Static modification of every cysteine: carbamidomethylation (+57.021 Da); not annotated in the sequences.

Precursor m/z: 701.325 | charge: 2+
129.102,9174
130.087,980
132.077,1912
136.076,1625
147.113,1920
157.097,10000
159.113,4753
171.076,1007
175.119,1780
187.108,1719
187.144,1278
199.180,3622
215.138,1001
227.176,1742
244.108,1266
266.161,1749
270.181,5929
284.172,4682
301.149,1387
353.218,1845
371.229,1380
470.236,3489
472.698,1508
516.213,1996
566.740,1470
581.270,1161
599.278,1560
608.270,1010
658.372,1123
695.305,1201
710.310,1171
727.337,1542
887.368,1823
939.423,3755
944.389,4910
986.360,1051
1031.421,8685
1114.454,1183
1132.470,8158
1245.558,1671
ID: [Carbamyl]-LLTSGCQEGEHK - 99%
PTMs: carbamylation on the N-terminus | Molecular formula: C56H92N18O22S | Theoretical neutral mass: 1400.6354 Da | Backbone bonds with an ion: 10 of 11 | Source protein: 2'-5'-oligoadenylate synthase 3 (OAS3, Q9Y6K5) | Position in protein: 569-580
Fragment matches: 129.102 [a1], 130.087 [y1-NH3], 147.113 [y1], 157.097 [b1], 187.144 [internal LT-CO], 215.138 [internal LT], 266.161 [y2-H2O], 270.181 [b2], 284.172 [y2], 353.218 [b3-H2O], 371.229 [b3], 470.236 [y4], 472.698 [y8^2], 516.213 [y9^2], 566.740 [y10^2], 581.270 [y5-H2O], 599.278 [y5], 710.310 [y6-NH3], 727.337 [y6], 887.368 [y7], 944.389 [y8], 1031.421 [y9], 1114.454 [y10-H2O], 1132.470 [y10], 1245.558 [y11]

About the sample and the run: Origin (species): Homo sapiens. Experimental condition: clinical group: histologically normal; time: adult; material: monocytes; extract: basic reversed-phase peptide fractionation; method: basic reversed-phase fractionation, LTQ Orbitrap Elite; fraction: 20. Protease used: trypsin. MS/MS fragmentation: HCD.